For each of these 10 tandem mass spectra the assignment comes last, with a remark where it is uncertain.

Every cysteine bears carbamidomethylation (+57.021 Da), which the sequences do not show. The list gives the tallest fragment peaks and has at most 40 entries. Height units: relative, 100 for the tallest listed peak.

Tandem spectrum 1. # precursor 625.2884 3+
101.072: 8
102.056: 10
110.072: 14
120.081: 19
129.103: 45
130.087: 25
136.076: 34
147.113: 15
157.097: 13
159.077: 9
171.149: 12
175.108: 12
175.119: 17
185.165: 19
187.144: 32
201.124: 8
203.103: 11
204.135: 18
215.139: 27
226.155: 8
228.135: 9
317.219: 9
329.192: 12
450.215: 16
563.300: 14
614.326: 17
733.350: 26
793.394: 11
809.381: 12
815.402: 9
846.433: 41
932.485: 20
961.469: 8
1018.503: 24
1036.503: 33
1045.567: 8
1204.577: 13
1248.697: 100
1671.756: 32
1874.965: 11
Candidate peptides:
  TTGDGTHWGPATEIGMSR, probability 0.90
Mods: none | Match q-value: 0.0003 | Observed mass: 1872.843 Da | Order taken from the database: G3-H7, P10-A11, T12-E13, G15-S17
Fragment ions:
175.119 y(1)
450.215 y(4)
563.300 y(5)
793.394 y(7)
961.469 y(9)
1018.503 y(10)
1204.577 y(11)
1671.756 y(16)
203.103 b(2)
175.108 a(2)
102.056 imm(E)
110.072 imm(H)

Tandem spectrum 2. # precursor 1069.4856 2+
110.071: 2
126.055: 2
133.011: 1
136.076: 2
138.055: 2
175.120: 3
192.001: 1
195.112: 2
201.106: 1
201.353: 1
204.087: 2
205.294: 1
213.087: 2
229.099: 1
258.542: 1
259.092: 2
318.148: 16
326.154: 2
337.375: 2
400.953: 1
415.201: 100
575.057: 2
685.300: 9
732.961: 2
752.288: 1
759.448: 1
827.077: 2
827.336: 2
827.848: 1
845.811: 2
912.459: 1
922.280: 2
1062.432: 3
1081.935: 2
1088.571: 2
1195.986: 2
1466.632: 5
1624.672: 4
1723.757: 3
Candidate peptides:
  ASVGPDSSQMQQVGHDVPPMA, probability 0.60
Observed mass: 2136.957 Da
Fragment ions:
318.148 y(3)
415.201 y(4)
1624.672 b(16)
1723.757 b(17)
195.112 internal-PP
201.106 internal-PM-CO
213.087 internal-PD
229.099 internal-PM
326.154 internal-PPM
110.071 imm(H)

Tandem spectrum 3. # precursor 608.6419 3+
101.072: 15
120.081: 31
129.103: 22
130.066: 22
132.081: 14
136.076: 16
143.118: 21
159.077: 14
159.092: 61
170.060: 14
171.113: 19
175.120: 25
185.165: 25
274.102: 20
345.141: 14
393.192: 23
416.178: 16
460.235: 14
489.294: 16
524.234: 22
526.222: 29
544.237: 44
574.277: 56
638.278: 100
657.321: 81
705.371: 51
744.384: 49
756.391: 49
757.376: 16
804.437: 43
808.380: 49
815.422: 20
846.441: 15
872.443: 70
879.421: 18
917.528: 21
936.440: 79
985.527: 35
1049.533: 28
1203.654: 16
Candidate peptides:
  WSEAFTNALVSEWRK, probability 0.90
Mods: none | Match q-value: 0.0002 | Observed mass: 1822.904 Da | Order taken from the database: W1-F5, T6-A8, S11-E12, W13-K15
Fragment ions:
489.294 y(3)
705.371 y(5)
804.437 y(6)
917.528 y(7)
1203.654 y(10)
129.103 y(1)-H2O
120.081 imm(F)
159.092 imm(W)

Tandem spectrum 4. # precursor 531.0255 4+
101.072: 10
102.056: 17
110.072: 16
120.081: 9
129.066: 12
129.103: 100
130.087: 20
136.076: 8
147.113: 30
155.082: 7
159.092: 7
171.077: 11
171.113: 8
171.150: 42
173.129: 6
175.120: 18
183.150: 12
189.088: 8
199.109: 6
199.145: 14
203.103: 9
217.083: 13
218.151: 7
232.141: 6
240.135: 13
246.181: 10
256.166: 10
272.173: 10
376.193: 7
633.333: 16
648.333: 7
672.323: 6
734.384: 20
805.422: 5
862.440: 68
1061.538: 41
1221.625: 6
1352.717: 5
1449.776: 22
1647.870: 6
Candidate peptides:
  TDEKPTPIENEHEKNIVK, probability 0.90
Mods: none | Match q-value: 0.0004 | Observed mass: 2120.073 Da | Order taken from the database: T1-D2, E3-K4, P5-T6, I8-I16
Fragment ions:
147.113 y(1)
246.181 y(2)
1352.717 y(11)
1449.776 y(12)
1647.870 y(14)
217.083 b(2)
672.323 b(6)
129.103 y(1)-H2O
130.087 y(1)-NH3
1221.625 y(10)-H2O
189.088 a(2)
102.056 imm(E)
110.072 imm(H)

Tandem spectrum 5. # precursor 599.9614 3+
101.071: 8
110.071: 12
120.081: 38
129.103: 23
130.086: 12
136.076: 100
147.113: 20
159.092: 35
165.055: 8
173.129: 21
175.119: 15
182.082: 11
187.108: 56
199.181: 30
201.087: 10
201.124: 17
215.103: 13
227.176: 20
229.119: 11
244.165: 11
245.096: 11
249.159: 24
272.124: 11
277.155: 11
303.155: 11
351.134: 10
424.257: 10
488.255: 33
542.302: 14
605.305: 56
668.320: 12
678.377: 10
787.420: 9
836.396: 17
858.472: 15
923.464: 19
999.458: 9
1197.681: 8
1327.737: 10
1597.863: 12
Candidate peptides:
  DVAEASLIYGSGFPM[+15.9949]PK, probability 0.90
Mods: oxidation on M15 | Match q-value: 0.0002 | Observed mass: 1796.862 Da | Order taken from the database: D1-V2, A3-I8, G10-F13, P14-M15
Fragment ions:
147.113 y(1)
244.165 y(2)
488.255 y(4)
836.396 y(8)
999.458 y(9)
215.103 b(2)
129.103 y(1)-H2O
130.086 y(1)-NH3
424.257 y(4)-CH4SO
668.320 b(7)-H2O
187.108 a(2)
173.129 internal-SL-CO
199.181 internal-LI-CO
201.087 internal-AE
201.124 internal-SL
227.176 internal-LI
245.096 internal-PM[+15.9949]
249.159 internal-IY-CO
272.124 internal-AEA
277.155 internal-IY
120.081 imm(F)
136.076 imm(Y)

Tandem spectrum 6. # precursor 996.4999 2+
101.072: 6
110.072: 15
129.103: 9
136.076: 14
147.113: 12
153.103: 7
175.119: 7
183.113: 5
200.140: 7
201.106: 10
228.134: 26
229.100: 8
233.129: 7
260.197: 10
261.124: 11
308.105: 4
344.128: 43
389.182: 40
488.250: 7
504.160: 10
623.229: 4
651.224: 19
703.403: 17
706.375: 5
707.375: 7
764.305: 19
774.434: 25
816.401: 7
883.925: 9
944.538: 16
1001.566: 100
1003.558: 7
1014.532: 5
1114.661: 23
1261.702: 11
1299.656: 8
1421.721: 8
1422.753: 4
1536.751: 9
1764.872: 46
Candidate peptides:
  LNPMDCFIGGLASQEVLK, probability 0.99
Mods: only the fixed ones | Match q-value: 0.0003 | Observed mass: 1990.985 Da | Order taken from the database: L1-N2, P3-M4, G10-L11, S13-V16
Fragment ions:
147.113 y(1)
260.197 y(2)
703.403 y(6)
774.434 y(7)
944.538 y(9)
1001.566 y(10)
1114.661 y(11)
1261.702 y(12)
1421.721 y(13)
1536.751 y(14)
1764.872 y(16)
228.134 b(2)
129.103 y(1)-H2O
200.140 a(2)
201.106 internal-PM-CO
229.100 internal-PM
308.105 internal-CF
344.128 internal-PMD
504.160 internal-PMDC
651.224 internal-PMDCF
101.072 imm(Q)

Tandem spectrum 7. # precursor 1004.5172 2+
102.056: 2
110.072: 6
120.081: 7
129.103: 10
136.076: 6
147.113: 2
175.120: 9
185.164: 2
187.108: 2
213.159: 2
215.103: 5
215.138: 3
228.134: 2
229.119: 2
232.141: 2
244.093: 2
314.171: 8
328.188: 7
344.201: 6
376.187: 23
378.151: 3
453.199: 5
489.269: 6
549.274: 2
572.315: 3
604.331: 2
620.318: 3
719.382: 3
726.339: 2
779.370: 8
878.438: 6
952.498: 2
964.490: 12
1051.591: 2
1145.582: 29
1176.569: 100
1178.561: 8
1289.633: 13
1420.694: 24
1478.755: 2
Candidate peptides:
  LFDLVMLPDSSSVACVVR, probability 0.90
Mods: only the fixed ones | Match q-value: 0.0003 | Observed mass: 2007.020 Da | Order taken from the database: L1-D3, P8-D9, S10-V13, A14-V17
Fragment ions:
175.120 y(1)
604.331 y(5)
964.490 y(9)
1176.569 y(11)
1420.694 y(13)
376.187 b(3)
489.269 b(4)
719.382 b(6)
185.164 internal-LV-CO
187.108 internal-SV
213.159 internal-LV
229.119 internal-DL
328.188 internal-DLV
344.201 internal-LVM
120.081 imm(F)

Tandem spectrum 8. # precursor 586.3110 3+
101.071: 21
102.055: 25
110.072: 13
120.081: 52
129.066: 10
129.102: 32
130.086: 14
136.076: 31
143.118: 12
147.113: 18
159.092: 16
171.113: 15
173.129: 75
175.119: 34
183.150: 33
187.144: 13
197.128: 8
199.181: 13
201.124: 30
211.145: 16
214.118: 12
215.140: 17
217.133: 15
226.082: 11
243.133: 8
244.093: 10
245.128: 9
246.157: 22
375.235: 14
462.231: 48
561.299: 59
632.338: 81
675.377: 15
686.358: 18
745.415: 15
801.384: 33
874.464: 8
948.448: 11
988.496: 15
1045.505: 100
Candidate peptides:
  VNSLNQINELAVSEAR, probability 0.99
Mods: none | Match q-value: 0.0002 | Observed mass: 1755.911 Da | Order taken from the database: V1-N2, S3-I7, S13-E14
Fragment ions:
175.119 y(1)
246.157 y(2)
462.231 y(4)
561.299 y(5)
632.338 y(6)
745.415 y(7)
874.464 y(8)
988.496 y(9)
214.118 b(2)
101.071 imm(Q)
102.055 imm(E)

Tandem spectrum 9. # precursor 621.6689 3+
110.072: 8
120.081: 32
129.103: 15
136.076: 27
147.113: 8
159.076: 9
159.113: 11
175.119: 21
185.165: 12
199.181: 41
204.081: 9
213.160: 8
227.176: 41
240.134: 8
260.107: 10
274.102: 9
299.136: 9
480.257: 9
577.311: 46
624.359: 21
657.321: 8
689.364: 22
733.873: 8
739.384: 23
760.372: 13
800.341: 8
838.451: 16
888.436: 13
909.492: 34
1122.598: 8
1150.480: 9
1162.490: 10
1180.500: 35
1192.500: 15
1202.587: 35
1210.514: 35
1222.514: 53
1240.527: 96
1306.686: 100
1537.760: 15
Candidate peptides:
  ILVCAPSNVAVDHLAQR, probability 0.99
Mods: only the fixed ones | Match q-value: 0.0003 | Observed mass: 1861.985 Da | Order taken from the database: P6-S7, N8-V9, H13-Q16
Fragment ions:
175.119 y(1)
624.359 y(5)
739.384 y(6)
838.451 y(7)
909.492 y(8)
1122.598 y(10)
1306.686 y(12)
689.364 y(13)++
1537.760 y(14)
227.176 b(2)
760.372 y(14)-H2O++
199.181 a(2)
185.165 internal-LV-CO
213.160 internal-LV
260.107 internal-VC
299.136 internal-PSN
110.072 imm(H)

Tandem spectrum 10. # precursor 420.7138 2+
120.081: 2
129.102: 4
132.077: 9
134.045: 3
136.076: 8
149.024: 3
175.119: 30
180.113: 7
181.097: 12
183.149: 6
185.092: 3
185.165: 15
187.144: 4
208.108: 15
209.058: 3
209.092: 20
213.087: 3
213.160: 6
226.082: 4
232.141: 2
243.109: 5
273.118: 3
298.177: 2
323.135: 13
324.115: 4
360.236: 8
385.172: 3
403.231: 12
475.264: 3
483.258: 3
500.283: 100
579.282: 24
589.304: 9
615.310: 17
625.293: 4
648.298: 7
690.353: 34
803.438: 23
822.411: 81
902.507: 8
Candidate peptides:
  QPDPIDR, probability 0.98
Mods: none | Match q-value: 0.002 | Observed mass: 839.413 Da | Order taken from the database: Q1-P2, I5-D6
Fragment ions:
175.119 y(1)
403.231 y(3)
500.283 y(4)
615.310 y(5)
273.118 y(2)-NH3
483.258 y(4)-NH3
208.108 b(2)-H2O
209.092 b(2)-NH3
323.135 b(3)-H2O
324.115 b(3)-NH3
648.298 b(6)-H2O
185.092 internal-PD-CO
213.087 internal-PD

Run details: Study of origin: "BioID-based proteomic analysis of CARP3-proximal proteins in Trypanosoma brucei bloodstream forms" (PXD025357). The sample was prepared from Trypanosoma brucei. Protease: trypsin. Measured on Q Exactive. Where isotope peaks gave a fragment's charge, it was converted to its singly charged m/z.